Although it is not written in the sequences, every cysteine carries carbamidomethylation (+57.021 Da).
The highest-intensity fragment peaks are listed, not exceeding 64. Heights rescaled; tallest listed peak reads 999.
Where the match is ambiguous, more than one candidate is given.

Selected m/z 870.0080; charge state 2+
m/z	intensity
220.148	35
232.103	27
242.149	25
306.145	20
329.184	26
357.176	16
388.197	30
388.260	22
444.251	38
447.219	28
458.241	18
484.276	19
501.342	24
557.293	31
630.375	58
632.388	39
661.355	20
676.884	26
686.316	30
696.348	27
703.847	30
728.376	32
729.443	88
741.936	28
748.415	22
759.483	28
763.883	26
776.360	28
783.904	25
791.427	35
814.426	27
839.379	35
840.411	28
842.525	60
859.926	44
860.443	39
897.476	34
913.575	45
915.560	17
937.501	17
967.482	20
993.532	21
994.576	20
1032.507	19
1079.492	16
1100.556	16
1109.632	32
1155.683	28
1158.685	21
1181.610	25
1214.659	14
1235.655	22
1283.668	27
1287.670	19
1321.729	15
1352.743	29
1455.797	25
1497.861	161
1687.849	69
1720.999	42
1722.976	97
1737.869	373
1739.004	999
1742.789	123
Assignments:
b2 242.149
y3 388.260
y4 501.342
y5 630.375
y11-NH3++ 676.884
y6 729.443
y7 842.525
b7 897.476
y8 913.575
b8-NH3 993.532
b9 1109.632
y10 1155.683
y12 1497.861
precursor 1739.004
Possible identities:
* LQQK(hib)NQALVELLQK - very likely
Mods: hydroxyisobutyrylation on K4; Monoisotopic mass: 1737.9989 Da; Precursor mass error: +1.5 ppm; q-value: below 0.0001; Organism: Mus musculus; Order not shown by the fragments: L1-Q2, Q3-K4, N5-Q6, L12-K14

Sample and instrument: Taxonomy: Mus musculus. Conditions of this sample: material: kidney. The protease here was trypsin. The experiment used timsTOF Pro as its mass spectrometer. Multiply charged fragments may be listed at their singly charged m/z, since the data were charge-deconvoluted.